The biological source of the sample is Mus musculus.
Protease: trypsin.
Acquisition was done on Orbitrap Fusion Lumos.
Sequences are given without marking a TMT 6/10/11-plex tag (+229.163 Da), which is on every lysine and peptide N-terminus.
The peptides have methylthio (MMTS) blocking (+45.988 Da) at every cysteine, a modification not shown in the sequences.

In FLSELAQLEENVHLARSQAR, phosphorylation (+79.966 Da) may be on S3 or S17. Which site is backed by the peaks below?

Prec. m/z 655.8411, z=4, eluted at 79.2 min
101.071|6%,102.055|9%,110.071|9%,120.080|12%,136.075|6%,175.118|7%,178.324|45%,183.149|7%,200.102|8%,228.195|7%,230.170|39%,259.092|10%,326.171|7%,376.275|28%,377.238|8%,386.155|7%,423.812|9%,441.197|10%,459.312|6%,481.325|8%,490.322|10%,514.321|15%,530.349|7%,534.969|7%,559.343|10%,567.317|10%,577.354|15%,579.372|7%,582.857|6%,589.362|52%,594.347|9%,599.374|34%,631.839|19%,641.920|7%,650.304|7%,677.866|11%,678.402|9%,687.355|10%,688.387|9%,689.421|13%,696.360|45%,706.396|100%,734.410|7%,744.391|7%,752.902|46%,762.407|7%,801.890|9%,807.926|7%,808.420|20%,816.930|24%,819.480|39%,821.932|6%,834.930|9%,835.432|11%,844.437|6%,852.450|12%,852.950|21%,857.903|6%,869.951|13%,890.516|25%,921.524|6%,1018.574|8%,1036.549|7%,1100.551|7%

ion(s): b4 at 706.396, b5 at 819.480 and b6 at 890.516 | fits: S17 | does not fit: S3. Site assignment: S17 (FLSELAQLEENVHLARS(ph)QAR).

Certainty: 99%
Interpreted peaks: 101.07 (imm Q), 102.06 (imm E), 110.07 (imm H), 120.08 (imm F), 175.12 (y1), 200.10 (int AQ), 230.17 (tag ion), 259.09 (int EE), 377.24 (b1), 490.32 (b2), 559.34 (b3-H2O), 567.32 (y10-H3PO4²⁺), 577.35 (b3), 631.84 (y11-H3PO4²⁺), 678.40 (a4), 688.39 (b4-H2O), 696.36 (y12-H3PO4²⁺), 706.40 (b4), 752.90 (y13-H3PO4²⁺), 801.89 (y13²⁺), 816.93 (y14-H3PO4²⁺), 819.48 (b5), 852.45 (y15-H3PO4²⁺), 852.95 (y15-H3PO4²⁺ isotope), 890.52 (b6), 1018.57 (b7)